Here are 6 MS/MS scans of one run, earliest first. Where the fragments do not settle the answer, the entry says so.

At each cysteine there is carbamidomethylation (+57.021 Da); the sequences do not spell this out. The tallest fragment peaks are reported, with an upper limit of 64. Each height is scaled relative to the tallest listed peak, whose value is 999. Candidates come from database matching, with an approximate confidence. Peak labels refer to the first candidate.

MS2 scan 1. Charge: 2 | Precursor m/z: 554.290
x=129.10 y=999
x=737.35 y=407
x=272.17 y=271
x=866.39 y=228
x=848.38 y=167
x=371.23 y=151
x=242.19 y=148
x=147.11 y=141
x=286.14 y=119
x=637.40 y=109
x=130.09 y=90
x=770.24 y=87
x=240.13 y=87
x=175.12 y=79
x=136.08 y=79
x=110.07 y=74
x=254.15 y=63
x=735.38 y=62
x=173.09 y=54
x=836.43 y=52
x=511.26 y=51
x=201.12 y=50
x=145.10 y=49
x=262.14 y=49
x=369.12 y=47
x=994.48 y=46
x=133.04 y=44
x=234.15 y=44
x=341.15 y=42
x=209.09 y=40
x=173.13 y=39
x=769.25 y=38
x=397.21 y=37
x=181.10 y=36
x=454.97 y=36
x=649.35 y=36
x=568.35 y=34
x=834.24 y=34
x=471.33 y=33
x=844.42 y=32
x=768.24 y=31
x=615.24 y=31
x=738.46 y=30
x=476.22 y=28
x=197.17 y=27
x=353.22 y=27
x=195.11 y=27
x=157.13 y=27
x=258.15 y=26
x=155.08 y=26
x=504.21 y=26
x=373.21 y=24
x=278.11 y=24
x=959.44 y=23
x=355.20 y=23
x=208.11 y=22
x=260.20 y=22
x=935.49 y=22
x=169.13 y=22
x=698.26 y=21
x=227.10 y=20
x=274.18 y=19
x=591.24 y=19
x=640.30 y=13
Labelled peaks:
y1-H2O+ 129.10
y1-NH3+ 130.09
imm. Y 136.08
y1+ 147.11
y2+ 234.15
b2+ 242.19
PEN internal 341.15
b3-H2O+ 353.22
KEP internal 355.20
b3+ 371.23
y3+ 397.21
PENY internal 504.21
y4+ 511.26
PENYS internal 591.24
y5+ 640.30
y6+ 737.35
y7-H2O+ 848.38
y7+ 866.39
y8+ 994.48
Rank 1: IKEPENYSK (very strong, 99%)

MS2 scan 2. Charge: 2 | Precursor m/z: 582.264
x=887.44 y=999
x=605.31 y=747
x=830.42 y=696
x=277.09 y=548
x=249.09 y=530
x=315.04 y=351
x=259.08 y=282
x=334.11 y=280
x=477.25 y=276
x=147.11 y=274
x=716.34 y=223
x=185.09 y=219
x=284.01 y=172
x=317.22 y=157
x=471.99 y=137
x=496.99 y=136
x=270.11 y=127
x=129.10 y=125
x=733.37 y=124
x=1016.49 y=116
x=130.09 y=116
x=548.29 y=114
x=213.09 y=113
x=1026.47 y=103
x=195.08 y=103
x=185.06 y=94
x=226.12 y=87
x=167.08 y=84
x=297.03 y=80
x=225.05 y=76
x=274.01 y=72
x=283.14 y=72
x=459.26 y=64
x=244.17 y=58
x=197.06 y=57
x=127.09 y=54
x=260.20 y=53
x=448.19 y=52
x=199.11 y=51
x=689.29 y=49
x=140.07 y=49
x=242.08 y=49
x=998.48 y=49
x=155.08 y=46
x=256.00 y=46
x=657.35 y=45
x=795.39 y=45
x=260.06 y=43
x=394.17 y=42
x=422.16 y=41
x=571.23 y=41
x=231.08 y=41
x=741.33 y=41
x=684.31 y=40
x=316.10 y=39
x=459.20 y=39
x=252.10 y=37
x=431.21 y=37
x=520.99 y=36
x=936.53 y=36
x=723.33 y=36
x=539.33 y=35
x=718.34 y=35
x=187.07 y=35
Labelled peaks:
GP-CO internal 127.09
y1-H2O+ 129.10
y1-NH3+ 130.09
y1+ 147.11
GP internal 155.08
EG internal 187.07
b2-CH4SO+ 213.09
PQ internal 226.12
a2+ 249.09
b2-H2O+ 259.08
y2+ 260.20
b3-CH4SO+ 270.11
b2+ 277.09
GPQ internal 283.14
b3-H2O+ 316.10
y3+ 317.22
b3+ 334.11
y4+ 477.25
y5+ 548.29
PQGACG internal 571.23
y6+ 605.31
y7-NH3+ 716.34
y7+ 733.37
y8+ 830.42
y9+ 887.44
y10-H2O+ 998.48
y10+ 1016.49
Rank 1: M(+15.99)EGPQGACGLK (very strong, 99%)

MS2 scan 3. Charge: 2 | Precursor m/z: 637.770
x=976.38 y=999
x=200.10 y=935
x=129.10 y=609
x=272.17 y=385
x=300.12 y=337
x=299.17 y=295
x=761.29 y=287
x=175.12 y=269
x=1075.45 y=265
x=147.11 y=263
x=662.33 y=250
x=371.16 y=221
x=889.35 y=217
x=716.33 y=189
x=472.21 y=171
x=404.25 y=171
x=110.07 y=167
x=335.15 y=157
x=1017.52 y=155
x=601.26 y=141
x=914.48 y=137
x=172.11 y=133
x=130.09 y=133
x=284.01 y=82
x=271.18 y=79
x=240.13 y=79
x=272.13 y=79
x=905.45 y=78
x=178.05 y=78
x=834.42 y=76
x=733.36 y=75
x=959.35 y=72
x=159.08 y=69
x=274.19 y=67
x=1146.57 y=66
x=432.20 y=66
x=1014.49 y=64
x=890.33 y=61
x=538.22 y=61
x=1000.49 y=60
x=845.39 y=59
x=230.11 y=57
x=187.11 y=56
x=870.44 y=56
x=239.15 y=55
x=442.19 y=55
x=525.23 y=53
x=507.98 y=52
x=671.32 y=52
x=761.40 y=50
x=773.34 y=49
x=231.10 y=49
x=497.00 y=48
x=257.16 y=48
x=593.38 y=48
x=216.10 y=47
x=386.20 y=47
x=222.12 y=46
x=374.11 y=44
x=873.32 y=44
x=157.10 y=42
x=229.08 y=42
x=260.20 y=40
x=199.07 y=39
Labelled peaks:
imm. H 110.07
a2+ 172.11
y1+ 175.12
VS internal 187.11
b2+ 200.10
SQ internal 216.10
a3+ 271.18
b3+ 299.17
y2+ 335.15
b4+ 386.20
y3+ 472.21
y8++ 538.22
y4+ 601.26
y5+ 761.29
y6+ 889.35
y7-NH3+ 959.35
y7+ 976.38
y8+ 1075.45
Rank 1: (+43.01)-GVVSQCEHCR (strong, 90%)

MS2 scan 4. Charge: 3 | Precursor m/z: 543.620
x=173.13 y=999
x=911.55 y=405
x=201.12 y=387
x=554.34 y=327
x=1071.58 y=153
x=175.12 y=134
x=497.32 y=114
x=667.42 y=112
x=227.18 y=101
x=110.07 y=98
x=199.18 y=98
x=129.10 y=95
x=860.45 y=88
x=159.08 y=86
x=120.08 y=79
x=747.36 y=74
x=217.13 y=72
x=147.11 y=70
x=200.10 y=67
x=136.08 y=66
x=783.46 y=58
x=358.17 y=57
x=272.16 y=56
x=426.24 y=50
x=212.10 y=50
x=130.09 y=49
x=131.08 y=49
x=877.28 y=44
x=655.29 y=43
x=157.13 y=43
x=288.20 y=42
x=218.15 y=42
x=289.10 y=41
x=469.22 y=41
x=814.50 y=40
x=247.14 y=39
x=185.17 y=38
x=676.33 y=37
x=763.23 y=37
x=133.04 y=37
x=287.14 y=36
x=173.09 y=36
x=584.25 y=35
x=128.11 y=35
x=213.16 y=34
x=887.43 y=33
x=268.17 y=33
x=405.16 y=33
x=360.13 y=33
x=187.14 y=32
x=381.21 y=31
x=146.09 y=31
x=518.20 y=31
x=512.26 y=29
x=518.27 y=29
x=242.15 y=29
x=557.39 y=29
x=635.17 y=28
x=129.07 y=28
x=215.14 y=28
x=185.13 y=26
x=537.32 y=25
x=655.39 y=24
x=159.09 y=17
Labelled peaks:
imm. F 120.08
y1-H2O+ 129.10
y1-NH3+ 130.09
AS-CO internal 131.08
imm. C(cam) 133.04
y1+ 147.11
LA-CO internal 157.13
AS internal 159.08
a2+ 173.13
LA internal 185.13
AQ internal 200.10
b2+ 201.12
LGP internal 268.17
b3+ 272.16
SAQ internal 287.14
QC internal 289.10
ASAQ internal 358.17
AQC internal 360.13
CPF internal 405.16
y4+ 497.32
y5-NH3+ 537.32
y5+ 554.34
y6+ 667.42
y7+ 814.50
y8+ 911.55
y9+ 1071.58
Rank 1: SLASAQCPFLGPPRK (strong, 90%)

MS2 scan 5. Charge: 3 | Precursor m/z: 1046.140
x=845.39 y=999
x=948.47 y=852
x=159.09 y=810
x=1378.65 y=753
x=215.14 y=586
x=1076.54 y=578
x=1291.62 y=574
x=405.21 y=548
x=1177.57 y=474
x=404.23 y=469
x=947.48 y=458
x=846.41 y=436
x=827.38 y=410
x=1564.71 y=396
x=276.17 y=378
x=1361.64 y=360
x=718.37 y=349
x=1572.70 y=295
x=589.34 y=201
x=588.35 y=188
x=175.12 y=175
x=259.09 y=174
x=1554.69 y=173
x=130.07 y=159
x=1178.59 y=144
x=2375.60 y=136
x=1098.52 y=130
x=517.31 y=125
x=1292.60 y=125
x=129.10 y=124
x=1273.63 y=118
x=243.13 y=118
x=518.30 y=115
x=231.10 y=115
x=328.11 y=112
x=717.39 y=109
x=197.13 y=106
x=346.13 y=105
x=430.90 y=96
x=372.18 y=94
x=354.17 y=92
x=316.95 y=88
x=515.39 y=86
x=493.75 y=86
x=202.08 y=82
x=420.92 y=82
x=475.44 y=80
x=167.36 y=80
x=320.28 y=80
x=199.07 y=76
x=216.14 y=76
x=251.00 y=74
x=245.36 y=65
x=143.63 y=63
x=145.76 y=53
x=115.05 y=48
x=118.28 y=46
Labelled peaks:
imm. W 159.09
y1+ 175.12
SN internal 202.08
a2+ 215.14
SK internal 216.14
TE internal 231.10
b2+ 243.13
EE internal 259.09
y2+ 276.17
EES-H2O internal 328.11
EES internal 346.13
b3-H2O+ 354.17
b3+ 372.18
y3+ 404.23
y4+ 517.31
y5+ 588.35
y6+ 717.39
b7-H2O+ 827.38
b7+ 845.39
y8+ 947.48
y9+ 1076.54
b10+ 1098.52
y10+ 1177.57
y11+ 1291.62
y12-NH3+ 1361.64
y12+ 1378.65
b14-H2O+ 1554.69
y13+ 1564.71
b14+ 1572.70
Rank 1: EIEESKEPGVEDTEWSNTQ(+0.98)TEEAIQTR (moderate, 70%) or EIEESKEPGVEDTEWSNTQTEEAIQ(+0.98)TR (very weak, 25%)

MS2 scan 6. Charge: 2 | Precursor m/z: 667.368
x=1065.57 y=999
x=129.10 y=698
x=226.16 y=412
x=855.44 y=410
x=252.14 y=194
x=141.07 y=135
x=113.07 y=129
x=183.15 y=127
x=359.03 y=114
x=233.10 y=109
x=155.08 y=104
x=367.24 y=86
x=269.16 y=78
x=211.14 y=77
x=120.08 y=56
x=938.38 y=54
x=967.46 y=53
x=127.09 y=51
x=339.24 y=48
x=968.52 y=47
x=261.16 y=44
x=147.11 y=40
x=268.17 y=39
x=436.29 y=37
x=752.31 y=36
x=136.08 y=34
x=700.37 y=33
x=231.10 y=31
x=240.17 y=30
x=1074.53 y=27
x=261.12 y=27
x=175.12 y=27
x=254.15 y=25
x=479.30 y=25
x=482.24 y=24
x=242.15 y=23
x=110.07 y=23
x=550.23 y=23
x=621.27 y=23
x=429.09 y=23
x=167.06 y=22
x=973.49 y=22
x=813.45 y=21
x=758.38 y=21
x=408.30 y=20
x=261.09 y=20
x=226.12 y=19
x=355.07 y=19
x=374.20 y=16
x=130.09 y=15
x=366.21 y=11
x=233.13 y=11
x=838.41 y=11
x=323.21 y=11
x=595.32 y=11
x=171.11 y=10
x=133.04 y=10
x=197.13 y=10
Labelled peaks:
a1+ 113.07
imm. Y 136.08
b1+ 141.07
y1+ 175.12
PI-CO internal 183.15
PI internal 211.14
KP internal 226.16
PY-CO internal 233.13
b2-NH3+ 252.14
PY internal 261.12
b2+ 269.16
KPI internal 339.24
b3+ 366.21
KPIP internal 436.29
b4+ 479.30
y4+ 482.24
y5+ 595.32
y6+ 758.38
y7-NH3+ 838.41
y7+ 855.44
y8+ 968.52
y9+ 1065.57
Rank 1: (+43.01)-PKPIPYIYGSR (very strong, 99%)

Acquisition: organism=Homo sapiens. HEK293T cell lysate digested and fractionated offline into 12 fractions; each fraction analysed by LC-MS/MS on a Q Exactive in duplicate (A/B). The sample: strain: HEK293T; material: cells; method: Q Exactive, data-dependent MS/MS. Peptides were generated by digestion with trypsin. Ion dissociation was performed by HCD.